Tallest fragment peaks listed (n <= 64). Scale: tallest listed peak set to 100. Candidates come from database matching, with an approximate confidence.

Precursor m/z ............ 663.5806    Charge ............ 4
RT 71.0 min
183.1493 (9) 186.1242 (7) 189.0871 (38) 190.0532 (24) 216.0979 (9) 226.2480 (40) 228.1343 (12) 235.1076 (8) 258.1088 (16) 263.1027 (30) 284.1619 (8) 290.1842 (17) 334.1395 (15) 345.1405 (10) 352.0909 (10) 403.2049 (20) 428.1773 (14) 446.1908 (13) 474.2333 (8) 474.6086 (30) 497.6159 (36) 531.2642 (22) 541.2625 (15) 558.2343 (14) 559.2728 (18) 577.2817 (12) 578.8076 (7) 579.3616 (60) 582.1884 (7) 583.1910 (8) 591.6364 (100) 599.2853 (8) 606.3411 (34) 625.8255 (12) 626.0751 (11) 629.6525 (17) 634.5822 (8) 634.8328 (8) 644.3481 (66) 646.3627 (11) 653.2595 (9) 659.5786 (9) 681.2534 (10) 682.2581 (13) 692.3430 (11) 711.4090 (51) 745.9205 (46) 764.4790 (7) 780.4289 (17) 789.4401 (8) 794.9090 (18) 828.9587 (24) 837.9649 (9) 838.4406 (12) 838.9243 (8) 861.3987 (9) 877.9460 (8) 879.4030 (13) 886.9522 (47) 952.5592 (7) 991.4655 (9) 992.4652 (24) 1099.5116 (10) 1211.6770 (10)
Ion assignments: 579.3616 -> y5, 290.1842 -> y5²⁺, 764.4790 -> y7 +GK, 952.5592 -> y9 +ST, 1211.6770 -> y12 +STA, 606.3411 -> y12²⁺, 711.4090 -> y14²⁺ +PI, 474.6086 -> y14³⁺, 794.9090 -> y15²⁺ +S[+79.9663], 886.9522 -> y17²⁺ +PS, 591.6364 -> y17³⁺, 629.6525 -> y18³⁺ +N, 692.3430 -> y20³⁺ +ST, 189.0871 -> b2 +TS, 577.2817 -> b6, 879.4030 -> b9 +STN, 745.9205 -> y15-H3PO4²⁺, 789.4401 -> y16-H3PO4²⁺, 837.9649 -> y17-H3PO4²⁺, 877.9460 -> y17-H2O²⁺, 258.1088 -> b3-H2O, 345.1405 -> b4-H2O, 446.1908 -> b5-H2O, 559.2728 -> b6-H2O, 861.3987 -> b9-H2O, 186.1242 -> int(GK), 216.0979 -> int(TN), 352.0909 -> int(PSS[+79.9663])
Best candidate: TSSSTISTNPSS[+79.9663]PISTASTGKPPLPR
ID confidence: highly likely
Could also be: none found
Mods: phosphorylation on S12 | Formula: C108H184N31O44P | Calculated mass: 2650.2851 Da | Mass error: +3.1 ppm | Share of listed intensity explained: 53% | Backbone bonds with an ion: 10 of 25 | Measured neutral mass: 2650.293 Da | Stretches of unproven order: T1-S2, S3-I6, S7-T8, P10-S11, P13-I14, S15-A17, S18-T19, G20-K21, P22-R26

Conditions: Species of origin: Arabidopsis thaliana. Sample conditions: strain: Col-0; genotype: wild type; material: shoot; treatment: abscisic acid (ABA); dose: 50 µM; time: 90 min; extract: phosphopeptide enrichment (HAMMOC). The sample was digested using trypsin. Tandem mass spectra were obtained on Q Exactive by means of HCD fragmentation.